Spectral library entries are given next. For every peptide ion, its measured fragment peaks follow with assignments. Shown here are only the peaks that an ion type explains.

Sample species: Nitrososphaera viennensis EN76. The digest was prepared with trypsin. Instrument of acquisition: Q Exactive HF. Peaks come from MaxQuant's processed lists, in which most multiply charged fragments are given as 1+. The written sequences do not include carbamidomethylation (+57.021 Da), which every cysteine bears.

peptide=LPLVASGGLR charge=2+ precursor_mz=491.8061
70.066 100 imm(P)
72.081 13 imm(V)
86.097 27 imm(L/I)
112.087 2 imm(R-NH3)
143.118 3 internal VA-CO
171.113 5 internal VA
175.119 9 y1
183.149 25 a2
185.165 3 internal LV-CO
211.144 29 b2
213.160 2 internal LV
310.211 6 internal PLV
324.228 5 b3
381.247 2 internal PLVA
395.301 2 a4
402.245 3 y4
423.296 2 b4
489.277 10 y5
560.314 34 y6
659.383 42 y7
772.467 30 y8
869.519 27 y9
Estimated probability: 99%

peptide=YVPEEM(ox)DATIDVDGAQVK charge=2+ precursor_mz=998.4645
147.113 3 y1
199.108 5 internal PE-CO
227.103 12 internal PE
235.144 11 a2
246.181 5 y2
259.075 1 internal EM(ox)-H2O
263.139 3 b2
277.085 1 internal EM(ox)
288.118 2 internal DAT
334.106 1 internal M(ox)DA
356.145 12 internal PEE
356.229 2 y3-H2O
357.213 2 y3-NH3
372.152 1 internal DGAQ
374.240 4 y3
502.298 17 y5
503.180 9 internal PEEM(ox)
617.326 11 y6
618.208 10 internal PEEM(ox)D
689.245 5 internal PEEM(ox)DA
716.393 12 y7
831.421 27 y8
944.505 15 y9
1045.553 22 y10
1116.590 14 y11
1231.617 8 y12
1314.650 1 y13-CH4SO
1378.658 5 y13
1443.697 2 y14-CH4SO
1507.684 6 y14
1669.791 22 y16-CH4SO
1715.779 11 y16-H2O
1733.791 100 y16
Estimated probability: 99%

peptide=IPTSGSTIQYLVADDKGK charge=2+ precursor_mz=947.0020
171.113 3 internal VA
183.149 9 a2
199.108 4 internal PT
204.134 7 y2
211.144 8 b2
244.129 2 internal DK
312.192 5 b3
332.229 12 y3
343.161 3 internal PTSG
381.214 4 b4-H2O
430.193 5 internal ADDK
447.256 17 y4
543.278 2 b6
562.284 10 y5
626.313 11 b7-H2O
633.320 29 y6
644.324 5 b7
729.411 2 a8
732.388 18 y7
739.396 3 b8-H2O
757.408 4 b8
791.407 5 y15^2
845.474 11 y8
885.464 6 b9
1008.535 17 y9
1048.526 8 b10
1119.564 7 y10-NH3
1136.595 19 y10
1249.675 13 y11
1260.678 3 b12
1350.721 9 y12
1437.757 5 y13
1494.779 14 y14
1561.775 2 b15
1581.811 15 y15
1682.857 16 y16
1761.899 14 y17-H2O
1779.913 75 y17
1892.996 100 p
Estimated probability: 99%

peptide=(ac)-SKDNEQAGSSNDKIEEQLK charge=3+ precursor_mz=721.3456
240.134 5 b2-H2O
260.196 8 y2
355.160 4 b3-H2O
373.171 8 b3
388.254 5 y3
470.185 3 b4-NH3
517.297 7 y4
646.339 23 y5
759.424 25 y6
829.405 4 y15-H2O^2
870.489 4 y7-NH3
887.516 18 y7
1203.615 7 y10
1347.675 14 y12
1418.707 20 y13
1528.743 13 y14-H2O
1546.761 7 y14
1675.805 9 y15
1789.850 18 y16
1887.853 13 y17-NH3
1904.871 41 y17
2032.963 28 y18
2162.008 100 p
Estimated probability: 95%
Not ruled out: SK(ac)DNEQAGSSNDKIEEQLK, probability 5%